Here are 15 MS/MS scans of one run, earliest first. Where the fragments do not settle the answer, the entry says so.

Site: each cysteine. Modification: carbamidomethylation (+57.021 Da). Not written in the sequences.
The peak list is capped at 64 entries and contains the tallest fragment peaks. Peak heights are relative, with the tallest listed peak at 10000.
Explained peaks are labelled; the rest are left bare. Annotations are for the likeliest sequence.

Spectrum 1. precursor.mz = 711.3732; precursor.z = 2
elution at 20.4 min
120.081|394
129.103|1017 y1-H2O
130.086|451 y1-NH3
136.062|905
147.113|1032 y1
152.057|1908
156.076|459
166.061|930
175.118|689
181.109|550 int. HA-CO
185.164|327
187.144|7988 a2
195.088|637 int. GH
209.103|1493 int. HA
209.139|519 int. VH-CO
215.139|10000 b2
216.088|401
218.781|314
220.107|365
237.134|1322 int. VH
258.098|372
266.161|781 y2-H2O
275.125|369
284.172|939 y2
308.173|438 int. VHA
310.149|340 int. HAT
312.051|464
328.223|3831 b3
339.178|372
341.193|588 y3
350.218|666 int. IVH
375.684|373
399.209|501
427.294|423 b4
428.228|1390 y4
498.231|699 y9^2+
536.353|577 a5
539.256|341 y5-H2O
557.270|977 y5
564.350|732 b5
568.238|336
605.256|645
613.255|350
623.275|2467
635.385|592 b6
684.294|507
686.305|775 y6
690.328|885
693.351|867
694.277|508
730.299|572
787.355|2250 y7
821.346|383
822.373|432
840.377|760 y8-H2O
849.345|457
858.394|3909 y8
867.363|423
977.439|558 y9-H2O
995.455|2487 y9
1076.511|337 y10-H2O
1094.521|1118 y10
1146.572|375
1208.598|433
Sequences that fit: {"TLIVHATEESGHK": 0.99}
Elemental formula: C61H100N18O21
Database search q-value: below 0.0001
Source protein: Proline--tRNA ligase (proS, B4F249)
Species: Proteus mirabilis
Order taken from the database: T1-L2

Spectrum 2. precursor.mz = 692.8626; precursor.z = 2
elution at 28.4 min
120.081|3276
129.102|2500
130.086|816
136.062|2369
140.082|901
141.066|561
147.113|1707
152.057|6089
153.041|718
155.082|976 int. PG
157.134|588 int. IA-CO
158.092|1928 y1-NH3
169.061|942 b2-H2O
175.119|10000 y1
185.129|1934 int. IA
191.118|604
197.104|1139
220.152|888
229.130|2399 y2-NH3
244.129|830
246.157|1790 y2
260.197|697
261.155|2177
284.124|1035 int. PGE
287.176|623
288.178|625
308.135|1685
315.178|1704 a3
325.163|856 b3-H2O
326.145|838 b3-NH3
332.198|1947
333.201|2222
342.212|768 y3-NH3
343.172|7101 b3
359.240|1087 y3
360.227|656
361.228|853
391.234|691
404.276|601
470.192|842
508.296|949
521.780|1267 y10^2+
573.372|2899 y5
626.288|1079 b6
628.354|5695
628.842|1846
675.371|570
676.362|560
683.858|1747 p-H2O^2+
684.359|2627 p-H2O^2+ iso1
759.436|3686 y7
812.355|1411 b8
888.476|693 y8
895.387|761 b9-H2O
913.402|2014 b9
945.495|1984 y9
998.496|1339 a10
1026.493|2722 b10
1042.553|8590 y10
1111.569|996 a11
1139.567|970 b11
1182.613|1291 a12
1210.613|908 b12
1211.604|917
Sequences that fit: {"EGRPGEGETLIAR": 0.99}
Elemental formula: C57H97N19O21
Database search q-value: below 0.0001
Source protein: Polyribonucleotide nucleotidyltransferase (pnp, B4F2C3)
Species: Proteus mirabilis
Order taken from the database: E1-R3, G7-E8

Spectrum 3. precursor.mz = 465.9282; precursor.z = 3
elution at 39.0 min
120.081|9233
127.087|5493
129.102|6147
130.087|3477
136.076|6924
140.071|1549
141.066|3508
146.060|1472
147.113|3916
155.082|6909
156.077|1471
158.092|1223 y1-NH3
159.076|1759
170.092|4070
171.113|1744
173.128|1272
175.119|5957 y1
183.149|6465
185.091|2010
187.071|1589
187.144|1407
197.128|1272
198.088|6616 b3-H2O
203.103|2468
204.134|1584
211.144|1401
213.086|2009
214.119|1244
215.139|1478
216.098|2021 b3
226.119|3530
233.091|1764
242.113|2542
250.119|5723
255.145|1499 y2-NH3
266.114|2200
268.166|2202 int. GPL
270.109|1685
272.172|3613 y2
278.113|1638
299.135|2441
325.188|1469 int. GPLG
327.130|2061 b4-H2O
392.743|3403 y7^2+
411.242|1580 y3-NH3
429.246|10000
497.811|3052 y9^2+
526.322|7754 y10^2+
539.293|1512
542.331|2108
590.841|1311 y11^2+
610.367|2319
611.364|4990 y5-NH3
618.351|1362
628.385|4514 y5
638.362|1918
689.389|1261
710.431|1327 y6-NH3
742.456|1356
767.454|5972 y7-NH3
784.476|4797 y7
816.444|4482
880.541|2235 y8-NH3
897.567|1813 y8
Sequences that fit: {"GGTEGPLGVTVRPR": 0.99}
Elemental formula: C59H102N20O19
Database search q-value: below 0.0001
Source protein: tRNA N6-adenosine threonylcarbamoyltransferase (tsaD, B4EW57)
Species: Proteus mirabilis
Order taken from the database: G1-T3, G8-V9, T10-R12

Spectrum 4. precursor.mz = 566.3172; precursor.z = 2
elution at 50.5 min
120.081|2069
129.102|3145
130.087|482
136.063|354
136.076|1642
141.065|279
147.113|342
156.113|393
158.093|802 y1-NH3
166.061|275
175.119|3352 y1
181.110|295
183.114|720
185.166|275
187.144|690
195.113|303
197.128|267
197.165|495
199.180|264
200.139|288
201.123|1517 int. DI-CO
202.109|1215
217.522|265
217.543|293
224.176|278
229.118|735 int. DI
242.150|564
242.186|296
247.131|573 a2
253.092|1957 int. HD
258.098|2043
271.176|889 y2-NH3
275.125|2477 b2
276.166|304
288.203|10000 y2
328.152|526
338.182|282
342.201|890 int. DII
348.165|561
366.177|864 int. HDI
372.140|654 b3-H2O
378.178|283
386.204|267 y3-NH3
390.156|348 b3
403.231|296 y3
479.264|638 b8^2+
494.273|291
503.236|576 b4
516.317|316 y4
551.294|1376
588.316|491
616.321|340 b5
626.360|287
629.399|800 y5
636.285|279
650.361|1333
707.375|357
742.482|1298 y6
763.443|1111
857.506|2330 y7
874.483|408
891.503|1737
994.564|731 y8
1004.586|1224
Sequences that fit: {"HHDIIIDLR": 0.99}
Elemental formula: C50H82N16O14
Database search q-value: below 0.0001
Source protein: Fructose-1,6-bisphosphatase (glpX, B4EXV7)
Species: Proteus mirabilis
Order taken from the database: none
Likely co-fragmented peptide: KLQLVGVGYR [z=2] - b2 = 242.186, y2 = 338.182, y4 = 494.273, y5 = 551.294, y6 = 650.361, y7 = 763.443, y8 = 891.503, y9 = 1004.586

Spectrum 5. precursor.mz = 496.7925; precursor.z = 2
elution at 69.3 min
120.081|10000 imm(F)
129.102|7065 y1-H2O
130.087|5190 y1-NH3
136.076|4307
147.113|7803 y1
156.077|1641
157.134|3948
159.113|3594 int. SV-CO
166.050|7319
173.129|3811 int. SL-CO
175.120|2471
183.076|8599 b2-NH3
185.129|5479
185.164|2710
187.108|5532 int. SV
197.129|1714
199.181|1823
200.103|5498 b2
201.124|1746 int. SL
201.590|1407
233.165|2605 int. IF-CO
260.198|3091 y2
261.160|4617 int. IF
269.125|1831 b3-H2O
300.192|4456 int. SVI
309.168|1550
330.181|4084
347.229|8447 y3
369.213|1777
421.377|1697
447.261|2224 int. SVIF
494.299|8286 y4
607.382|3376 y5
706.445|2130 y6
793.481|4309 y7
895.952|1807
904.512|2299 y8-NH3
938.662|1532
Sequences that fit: {"AQSVIFSLK": 0.99}
Elemental formula: C46H77N11O13
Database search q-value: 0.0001
Source protein: Competence-damaged protein (PMI0374, B4EUV5)
Species: Proteus mirabilis
Order taken from the database: A1-Q2

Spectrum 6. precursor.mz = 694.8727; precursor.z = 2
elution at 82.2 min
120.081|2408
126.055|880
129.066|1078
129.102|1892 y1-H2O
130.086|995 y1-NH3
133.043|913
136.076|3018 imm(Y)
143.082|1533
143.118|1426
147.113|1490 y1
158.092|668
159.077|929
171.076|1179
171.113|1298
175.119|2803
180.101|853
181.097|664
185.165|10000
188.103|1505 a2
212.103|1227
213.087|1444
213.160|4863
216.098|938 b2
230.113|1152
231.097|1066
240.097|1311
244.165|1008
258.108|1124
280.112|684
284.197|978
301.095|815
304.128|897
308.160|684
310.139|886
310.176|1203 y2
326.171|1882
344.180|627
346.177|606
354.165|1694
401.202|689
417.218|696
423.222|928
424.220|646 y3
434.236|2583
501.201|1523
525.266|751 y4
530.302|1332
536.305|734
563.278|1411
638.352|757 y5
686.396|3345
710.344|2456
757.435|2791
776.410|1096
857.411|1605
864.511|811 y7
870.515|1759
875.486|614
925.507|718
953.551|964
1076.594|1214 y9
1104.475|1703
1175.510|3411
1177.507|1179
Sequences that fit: {"NTPPDILLTNYK": 0.90, "QELM[Oxidation]LAGVIAGNR with an M+1 precursor": 0.05}
Another sequence also explains some of the peaks.
Elemental formula: C63H101N15O20
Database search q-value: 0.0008
Source protein: DNA helicase (PMI2478, B4EWU5)
Species: Proteus mirabilis
Order taken from the database: N1-T2, P4-D5
Likely co-fragmented peptide: VIASCFFEASTR [z=2] - y1 = 175.119, b2 = 213.160, b3 = 284.197, y4 = 434.236, y5 = 563.278, y6 = 710.344, y7 = 857.411, y9 = 1104.475, y10 = 1175.510

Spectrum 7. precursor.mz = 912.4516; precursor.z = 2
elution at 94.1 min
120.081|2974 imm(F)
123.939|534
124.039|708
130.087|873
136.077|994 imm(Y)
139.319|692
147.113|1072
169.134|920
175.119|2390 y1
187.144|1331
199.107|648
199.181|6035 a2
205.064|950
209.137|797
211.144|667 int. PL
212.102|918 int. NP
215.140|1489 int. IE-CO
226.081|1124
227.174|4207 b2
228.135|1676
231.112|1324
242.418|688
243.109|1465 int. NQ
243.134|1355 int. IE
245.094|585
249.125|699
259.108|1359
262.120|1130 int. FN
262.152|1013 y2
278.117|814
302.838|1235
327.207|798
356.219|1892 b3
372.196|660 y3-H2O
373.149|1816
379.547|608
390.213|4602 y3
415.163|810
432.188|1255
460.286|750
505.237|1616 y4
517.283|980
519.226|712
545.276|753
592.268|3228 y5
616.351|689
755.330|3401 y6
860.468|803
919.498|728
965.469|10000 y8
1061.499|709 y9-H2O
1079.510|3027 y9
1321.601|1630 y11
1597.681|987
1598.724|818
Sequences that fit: {"IIEFNQNPLYSDQSR": 0.99}
Elemental formula: C80H122N22O27
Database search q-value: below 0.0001
Source protein: Soluble pyridine nucleotide transhydrogenase (sthA, B4F1H1)
Species: Proteus mirabilis
Order taken from the database: N5-Q6, P8-L9

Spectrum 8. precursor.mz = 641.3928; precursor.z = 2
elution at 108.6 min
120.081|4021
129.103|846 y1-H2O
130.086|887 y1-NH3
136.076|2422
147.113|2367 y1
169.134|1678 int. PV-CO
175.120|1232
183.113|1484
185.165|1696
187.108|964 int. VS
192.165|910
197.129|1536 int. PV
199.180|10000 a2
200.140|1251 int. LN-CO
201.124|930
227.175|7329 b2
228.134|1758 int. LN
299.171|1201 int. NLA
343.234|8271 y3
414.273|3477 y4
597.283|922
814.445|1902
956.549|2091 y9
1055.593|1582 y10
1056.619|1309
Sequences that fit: {"ILVSDLNLAPVK": 0.90}
Elemental formula: C59H104N14O17
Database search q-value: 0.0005
Source protein: DNA topoisomerase (traE, B1VJ64)
Species: Proteus mirabilis
Order taken from the database: S4-L8, P10-V11

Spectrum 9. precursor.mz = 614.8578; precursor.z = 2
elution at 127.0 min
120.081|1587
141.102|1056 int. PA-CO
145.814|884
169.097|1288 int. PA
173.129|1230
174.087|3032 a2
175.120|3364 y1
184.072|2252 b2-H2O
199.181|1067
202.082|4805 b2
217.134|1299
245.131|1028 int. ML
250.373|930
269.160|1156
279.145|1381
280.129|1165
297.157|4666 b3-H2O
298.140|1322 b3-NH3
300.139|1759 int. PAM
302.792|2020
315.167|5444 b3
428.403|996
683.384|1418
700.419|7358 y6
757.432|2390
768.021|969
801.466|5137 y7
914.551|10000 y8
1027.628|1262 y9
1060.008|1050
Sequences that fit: {"NSIITPAMLLR": 0.99}
Elemental formula: C54H97N15O15S
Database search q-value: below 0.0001
Source protein: Type IV secretion system protein (pilX11, B1VJ56)
Species: Proteus mirabilis
Order taken from the database: N1-S2, P6-L10

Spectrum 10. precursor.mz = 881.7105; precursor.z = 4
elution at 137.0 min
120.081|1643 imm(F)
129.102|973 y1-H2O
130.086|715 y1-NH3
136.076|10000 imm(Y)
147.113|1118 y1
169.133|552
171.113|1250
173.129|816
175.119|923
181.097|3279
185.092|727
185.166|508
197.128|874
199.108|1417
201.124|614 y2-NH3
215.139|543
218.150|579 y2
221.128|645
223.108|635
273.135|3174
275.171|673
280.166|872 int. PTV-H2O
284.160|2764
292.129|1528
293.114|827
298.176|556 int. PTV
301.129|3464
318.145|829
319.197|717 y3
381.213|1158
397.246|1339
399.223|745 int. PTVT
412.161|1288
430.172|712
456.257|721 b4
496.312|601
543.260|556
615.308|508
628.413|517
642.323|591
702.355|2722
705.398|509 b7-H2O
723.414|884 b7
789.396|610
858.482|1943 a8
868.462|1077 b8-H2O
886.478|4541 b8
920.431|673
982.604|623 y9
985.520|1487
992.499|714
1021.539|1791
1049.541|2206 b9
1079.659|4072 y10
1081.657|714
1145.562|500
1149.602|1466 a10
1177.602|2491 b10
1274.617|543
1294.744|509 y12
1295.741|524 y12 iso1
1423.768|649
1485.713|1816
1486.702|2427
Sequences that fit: {"EGLRPLGYYQPTVTFSYQENTPPTRPVLTAK": 0.90}
Elemental formula: C161H247N41O48
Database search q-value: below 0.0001
Source protein: Translocation and assembly module subunit TamA (PMI3390, B4F291)
Species: Proteus mirabilis
Order taken from the database: E1-R4, P5-G7, P11-E19, N20-T21, P23-L28
Likely co-fragmented peptide: HYEIVFMVHPDQSEQVPGMIER [z=3] - y1 = 175.119, b2 = 301.129, b3 = 430.172, b4 = 543.260, b5 = 642.323, y6 = 702.355, b6 = 789.396, b7 = 920.431, y10 = 1145.562

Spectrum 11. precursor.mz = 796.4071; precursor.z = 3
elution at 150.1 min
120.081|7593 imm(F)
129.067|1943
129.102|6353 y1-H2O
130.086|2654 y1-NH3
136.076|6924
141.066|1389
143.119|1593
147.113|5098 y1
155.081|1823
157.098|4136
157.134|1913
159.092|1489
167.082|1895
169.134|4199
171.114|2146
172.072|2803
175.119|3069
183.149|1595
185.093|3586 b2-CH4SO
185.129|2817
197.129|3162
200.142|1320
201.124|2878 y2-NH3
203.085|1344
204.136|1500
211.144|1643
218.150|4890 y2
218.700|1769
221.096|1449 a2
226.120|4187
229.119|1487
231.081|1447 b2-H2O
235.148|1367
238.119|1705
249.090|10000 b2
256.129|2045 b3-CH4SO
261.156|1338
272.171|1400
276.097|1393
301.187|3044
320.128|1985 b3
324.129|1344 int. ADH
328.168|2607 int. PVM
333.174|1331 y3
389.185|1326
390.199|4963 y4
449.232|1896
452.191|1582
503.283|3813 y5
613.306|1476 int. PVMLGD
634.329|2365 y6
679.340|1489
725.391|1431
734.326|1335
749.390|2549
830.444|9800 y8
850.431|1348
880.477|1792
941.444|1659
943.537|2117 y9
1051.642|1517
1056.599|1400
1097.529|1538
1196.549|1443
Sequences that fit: {"M[Oxidation]TAAGFTLAGADHAIIPVMLGDAK": 0.90}
Elemental formula: C105H171N27O32S2
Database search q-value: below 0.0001
Source protein: 2-amino-3-ketobutyrate coenzyme A ligase (kbl, B4F133)
Species: Proteus mirabilis
Order taken from the database: M1-T2, A4-I15, P17-V18

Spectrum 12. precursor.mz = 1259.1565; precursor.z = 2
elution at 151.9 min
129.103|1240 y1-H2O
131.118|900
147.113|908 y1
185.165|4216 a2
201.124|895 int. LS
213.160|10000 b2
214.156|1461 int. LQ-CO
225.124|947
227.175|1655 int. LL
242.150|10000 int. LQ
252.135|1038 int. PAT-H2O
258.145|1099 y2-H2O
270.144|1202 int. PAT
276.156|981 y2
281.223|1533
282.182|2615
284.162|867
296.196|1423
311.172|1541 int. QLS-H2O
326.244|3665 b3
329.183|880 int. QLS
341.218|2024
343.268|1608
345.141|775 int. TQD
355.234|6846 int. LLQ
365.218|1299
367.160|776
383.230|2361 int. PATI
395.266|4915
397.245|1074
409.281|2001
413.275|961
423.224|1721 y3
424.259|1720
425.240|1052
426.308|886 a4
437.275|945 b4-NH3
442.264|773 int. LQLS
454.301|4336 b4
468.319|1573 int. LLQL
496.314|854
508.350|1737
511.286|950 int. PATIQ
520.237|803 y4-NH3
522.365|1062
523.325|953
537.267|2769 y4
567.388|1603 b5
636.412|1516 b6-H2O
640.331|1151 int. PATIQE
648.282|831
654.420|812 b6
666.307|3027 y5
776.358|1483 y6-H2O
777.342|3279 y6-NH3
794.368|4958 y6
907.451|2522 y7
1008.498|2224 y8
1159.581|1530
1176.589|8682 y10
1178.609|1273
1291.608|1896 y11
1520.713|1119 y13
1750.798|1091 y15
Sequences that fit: {"VLLQLSLTETQDPATIQENFEK": 0.99}
Elemental formula: C111H181N27O39
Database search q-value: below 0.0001
Source protein: asparaginase (ansB, B4EVA1)
Species: Proteus mirabilis
Order taken from the database: V1-L2, T8-E9, T10-Q11, P13-A14

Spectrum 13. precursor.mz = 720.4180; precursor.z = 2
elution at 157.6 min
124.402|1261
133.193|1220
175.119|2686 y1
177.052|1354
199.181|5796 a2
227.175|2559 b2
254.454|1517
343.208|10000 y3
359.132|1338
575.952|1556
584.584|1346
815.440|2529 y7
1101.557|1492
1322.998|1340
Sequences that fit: {"LLLEGVMLLDPAR": 0.90}
Elemental formula: C65H114N16O18S
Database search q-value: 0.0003
Source protein: Bifunctional protein GlmU (glmU, B4F0E9)
Species: Proteus mirabilis
Order taken from the database: L3-V6, M7-D10, P11-A12

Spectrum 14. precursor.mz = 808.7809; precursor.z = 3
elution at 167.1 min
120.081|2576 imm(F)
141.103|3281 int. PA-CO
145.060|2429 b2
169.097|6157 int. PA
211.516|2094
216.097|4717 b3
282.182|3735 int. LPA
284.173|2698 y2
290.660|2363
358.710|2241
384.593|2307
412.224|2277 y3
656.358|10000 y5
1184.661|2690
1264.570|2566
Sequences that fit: {"SGALTVSEIAAAGLPAIFVPFQHK": 0.60}

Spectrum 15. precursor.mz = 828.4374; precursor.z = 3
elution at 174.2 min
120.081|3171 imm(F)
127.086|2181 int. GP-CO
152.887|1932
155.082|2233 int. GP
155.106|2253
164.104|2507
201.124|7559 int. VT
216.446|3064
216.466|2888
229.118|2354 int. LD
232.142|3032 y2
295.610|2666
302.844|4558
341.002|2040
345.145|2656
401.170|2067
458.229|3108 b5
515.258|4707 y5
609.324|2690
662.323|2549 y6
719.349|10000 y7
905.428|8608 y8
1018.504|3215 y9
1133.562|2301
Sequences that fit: {"ITDGALDVTVGPLVNLWGFGPEGR": 0.90}
Elemental formula: C113H175N29O34
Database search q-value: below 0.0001
Source protein: FAD:protein FMN transferase (apbE, B4EUU0)
Species: Proteus mirabilis
Order taken from the database: I1-A5, L6-N15, G20-E22, G23-R24

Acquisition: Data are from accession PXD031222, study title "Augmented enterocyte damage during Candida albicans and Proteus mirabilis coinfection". Organisms in this study: Candida albicans and Proteus mirabilis HI4320. Pellets were bead-beaten in SDS lysis buffer; supernatants were concentrated on C4 SPE. Proteins were reduced, alkylated, acetone-precipitated and digested with trypsin/LysC. Nano-LC on a 50 cm C18 column, positive ESI, Q Exactive HF data-dependent Top15 HCD, label-free. The sample: strain: HI4320; medium: KBM cell culture medium; treatment: none (unconditioned medium); time: 5 h. The digesting enzyme was trypsin. Run on Q Exactive HF.